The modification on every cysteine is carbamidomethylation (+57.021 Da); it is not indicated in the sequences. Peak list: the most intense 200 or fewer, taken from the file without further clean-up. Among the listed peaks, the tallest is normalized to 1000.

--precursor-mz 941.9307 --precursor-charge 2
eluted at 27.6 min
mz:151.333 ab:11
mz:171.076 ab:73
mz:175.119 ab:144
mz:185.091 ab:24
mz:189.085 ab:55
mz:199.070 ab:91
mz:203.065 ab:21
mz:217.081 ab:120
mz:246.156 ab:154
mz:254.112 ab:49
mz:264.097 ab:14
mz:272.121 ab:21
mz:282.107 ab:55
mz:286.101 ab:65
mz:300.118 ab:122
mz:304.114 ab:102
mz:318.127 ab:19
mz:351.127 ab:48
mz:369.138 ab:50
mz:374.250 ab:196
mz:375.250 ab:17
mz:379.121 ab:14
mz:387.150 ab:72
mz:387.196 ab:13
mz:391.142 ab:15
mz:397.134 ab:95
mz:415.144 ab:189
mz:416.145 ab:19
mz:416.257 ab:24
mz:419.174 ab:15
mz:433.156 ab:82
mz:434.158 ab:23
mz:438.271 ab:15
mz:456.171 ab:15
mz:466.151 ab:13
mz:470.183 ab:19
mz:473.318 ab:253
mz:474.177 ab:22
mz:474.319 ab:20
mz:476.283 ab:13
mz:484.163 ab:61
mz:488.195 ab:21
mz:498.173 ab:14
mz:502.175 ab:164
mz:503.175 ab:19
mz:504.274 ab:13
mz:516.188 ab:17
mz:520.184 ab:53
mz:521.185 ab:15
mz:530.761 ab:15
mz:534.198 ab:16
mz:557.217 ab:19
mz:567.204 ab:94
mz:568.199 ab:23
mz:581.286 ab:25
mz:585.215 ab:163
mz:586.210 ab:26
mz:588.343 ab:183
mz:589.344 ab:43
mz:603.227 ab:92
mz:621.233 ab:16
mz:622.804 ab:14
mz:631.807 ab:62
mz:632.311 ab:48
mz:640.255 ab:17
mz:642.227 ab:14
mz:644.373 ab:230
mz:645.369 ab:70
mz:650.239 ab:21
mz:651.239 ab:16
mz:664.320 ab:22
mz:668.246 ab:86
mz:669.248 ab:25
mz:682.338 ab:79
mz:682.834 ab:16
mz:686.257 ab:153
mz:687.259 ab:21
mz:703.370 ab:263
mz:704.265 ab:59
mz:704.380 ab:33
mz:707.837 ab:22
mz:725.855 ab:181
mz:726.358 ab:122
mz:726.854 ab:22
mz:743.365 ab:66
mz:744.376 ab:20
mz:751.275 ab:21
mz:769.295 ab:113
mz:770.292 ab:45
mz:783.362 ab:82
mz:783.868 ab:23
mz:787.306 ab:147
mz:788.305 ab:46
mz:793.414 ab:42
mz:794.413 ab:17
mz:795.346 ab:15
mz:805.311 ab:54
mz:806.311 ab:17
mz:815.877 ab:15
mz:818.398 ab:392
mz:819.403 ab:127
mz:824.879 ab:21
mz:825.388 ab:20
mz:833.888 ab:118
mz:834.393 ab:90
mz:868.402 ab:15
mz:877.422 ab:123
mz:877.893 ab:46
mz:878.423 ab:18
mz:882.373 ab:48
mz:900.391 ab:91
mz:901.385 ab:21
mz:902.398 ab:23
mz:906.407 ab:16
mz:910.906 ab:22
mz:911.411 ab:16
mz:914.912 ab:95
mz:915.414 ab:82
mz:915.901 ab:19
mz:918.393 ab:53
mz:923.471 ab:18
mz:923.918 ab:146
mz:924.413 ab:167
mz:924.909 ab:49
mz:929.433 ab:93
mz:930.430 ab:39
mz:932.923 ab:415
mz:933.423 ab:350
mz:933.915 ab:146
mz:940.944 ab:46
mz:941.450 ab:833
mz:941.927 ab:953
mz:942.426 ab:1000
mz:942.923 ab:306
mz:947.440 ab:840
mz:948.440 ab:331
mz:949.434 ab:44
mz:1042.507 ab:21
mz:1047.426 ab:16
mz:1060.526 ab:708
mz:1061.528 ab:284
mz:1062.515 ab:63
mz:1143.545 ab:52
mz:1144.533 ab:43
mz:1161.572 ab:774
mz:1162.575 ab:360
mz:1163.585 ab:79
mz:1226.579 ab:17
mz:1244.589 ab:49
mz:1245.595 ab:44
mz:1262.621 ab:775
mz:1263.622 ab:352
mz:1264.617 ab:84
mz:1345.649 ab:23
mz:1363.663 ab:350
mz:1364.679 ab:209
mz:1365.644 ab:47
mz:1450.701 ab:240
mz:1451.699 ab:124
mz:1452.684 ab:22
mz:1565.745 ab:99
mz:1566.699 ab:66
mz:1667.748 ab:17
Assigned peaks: 175.119 [y1 +R] | 246.156 [y2 +A] | 374.250 [y3 +K] | 473.318 [y4 +V] | 588.343 [y5 +D] | 703.370 [y6 +D] | 818.398 [y7 +D] | 947.440 [y8 +E] | 1060.526 [y9 +L] | 530.761 [y9^2] | 1161.572 [y10 +T] | 581.286 [y10^2] | 1262.621 [y11 +T] | 631.807 [y11^2] | 1363.663 [y12 +T] | 682.338 [y12^2] | 1450.701 [y13 +S] | 725.855 [y13^2] | 1565.745 [y14 +D] | 783.362 [y14^2] | 833.888 [y15^2 +T] | 217.081 [b2 +ES] | 318.127 [b3 +T] | 433.156 [b4 +D] | 520.184 [b5 +S] | 621.233 [b6 +T] | 929.433 [y8-H2O] | 1042.507 [y9-H2O] | 1143.545 [y10-H2O] | 1144.533 [y10-NH3] | 1244.589 [y11-H2O] | 622.804 [y11-H2O^2] | 1345.649 [y12-H2O] | 824.879 [y15-H2O^2] | 868.402 [y16-H2O^2] | 199.070 [b2-H2O] | 300.118 [b3-H2O] | 415.144 [b4-H2O] | 502.175 [b5-H2O] | 603.227 [b6-H2O] | 704.265 [b7-H2O] | 805.311 [b8-H2O] | 918.393 [b9-H2O] | 189.085 [a2] | 932.923 [p-H2O^2] | 941.927 [p^2] | 203.065 [internal DS] | 286.101 [internal STD-H2O] | 304.114 [internal STD] | 391.142 [internal STDS] | 375.250 [y3 13C] | 416.145 [b4-H2O 13C] | 434.158 [b4 13C] | 474.319 [y4 13C] | 503.175 [b5-H2O 13C] | 521.185 [b5 13C] | 589.344 [y5 13C] | 632.311 [y11^2 13C] | 682.834 [y12^2 13C] | 726.358 [y13^2 13C] | 726.854 [y13^2 13C2] | 783.868 [y14^2 13C] | 806.311 [b8-H2O 13C] | 819.403 [y7 13C] | 825.388 [y15-H2O^2 13C] | 834.393 [y15^2 13C] | 930.430 [y8-H2O 13C] | 933.423 [p-H2O^2 13C] | 942.426 [p^2 13C] | 942.923 [p^2 13C2] | 948.440 [y8 13C] | 1061.528 [y9 13C] | 1162.575 [y10 13C] | 1163.585 [y10 13C2] | 1245.595 [y11-H2O 13C] | 1263.622 [y11 13C] | 1264.617 [y11 13C2] | 1451.699 [y13 13C]
Candidates, best first:
#1 ESTDSTTTLEDDDVKAR | confident
Modified residues: none
Formula: C74H123N21O36
Calculated mass: 1881.8440 Da
Mass error: +1.5 ppm
Share of listed intensity explained: 72%
Measured neutral mass: 1881.847 Da
Order not shown by the fragments: E1-S2

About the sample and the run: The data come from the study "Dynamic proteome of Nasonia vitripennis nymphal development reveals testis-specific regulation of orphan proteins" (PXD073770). Species sampled: Nasonia vitripennis. Digest: trypsin. The instrument used was Q Exactive HF.